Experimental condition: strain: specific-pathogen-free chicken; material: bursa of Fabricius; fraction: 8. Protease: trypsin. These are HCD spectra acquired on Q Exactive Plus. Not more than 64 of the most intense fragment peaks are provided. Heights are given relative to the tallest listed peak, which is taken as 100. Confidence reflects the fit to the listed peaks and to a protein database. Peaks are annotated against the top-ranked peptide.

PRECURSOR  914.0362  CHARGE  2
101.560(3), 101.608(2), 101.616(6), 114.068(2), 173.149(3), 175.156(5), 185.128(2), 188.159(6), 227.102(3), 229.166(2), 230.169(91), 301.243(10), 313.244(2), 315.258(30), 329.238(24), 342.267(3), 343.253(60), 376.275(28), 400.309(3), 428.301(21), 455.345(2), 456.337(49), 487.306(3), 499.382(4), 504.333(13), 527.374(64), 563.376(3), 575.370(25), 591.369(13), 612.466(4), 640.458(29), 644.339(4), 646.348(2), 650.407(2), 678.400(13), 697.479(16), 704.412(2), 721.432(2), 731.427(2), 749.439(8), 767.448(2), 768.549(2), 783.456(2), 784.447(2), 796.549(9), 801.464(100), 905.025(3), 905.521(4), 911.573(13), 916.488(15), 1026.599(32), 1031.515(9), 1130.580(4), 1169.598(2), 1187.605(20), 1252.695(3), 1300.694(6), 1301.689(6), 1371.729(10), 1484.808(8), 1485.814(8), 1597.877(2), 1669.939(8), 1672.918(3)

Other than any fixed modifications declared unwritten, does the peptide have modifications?
Modified: yes (a TMT 6/10/11-plex tag on the N-terminus and a TMT 6/10/11-plex tag on K13).

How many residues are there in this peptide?
It has 13 residues.

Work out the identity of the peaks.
{"376.28": "y1", "504.33": "y2", "575.37": "y3", "704.41": "y4", "801.46": "y5", "916.49": "y6", "1031.52": "y7", "1130.58": "y8", "1187.61": "y9", "1300.69": "y10", "1371.73": "y11", "1484.81": "y12", "343.25": "b1", "456.34": "b2", "527.37": "b3", "640.46": "b4", "697.48": "b5", "796.55": "b6", "911.57": "b7", "1026.60": "b8", "1252.70": "b10", "487.31": "y2-NH3", "783.46": "y5-H2O", "1169.60": "y9-H2O", "315.26": "a1", "499.38": "a3", "612.47": "a4", "768.55": "a6", "905.03": "precursor-H2O(2+)", "905.52": "precursor-NH3(2+)", "185.13": "int. IA", "227.10": "int. PE", "230.17": "intact tag", "1301.69": "y10+i", "1485.81": "y12+i"}

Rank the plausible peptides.
[+229.1629]-IIAIGVDDPEAQK[+229.1629] (0.99)

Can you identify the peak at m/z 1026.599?
Peak m/z 1026.599 -> b8: the first 8 residues (IIAIGVDD), charge 1+.

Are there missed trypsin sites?
None present.

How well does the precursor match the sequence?
m/z calculated: 914.0350. Resulting error: +1.3 ppm.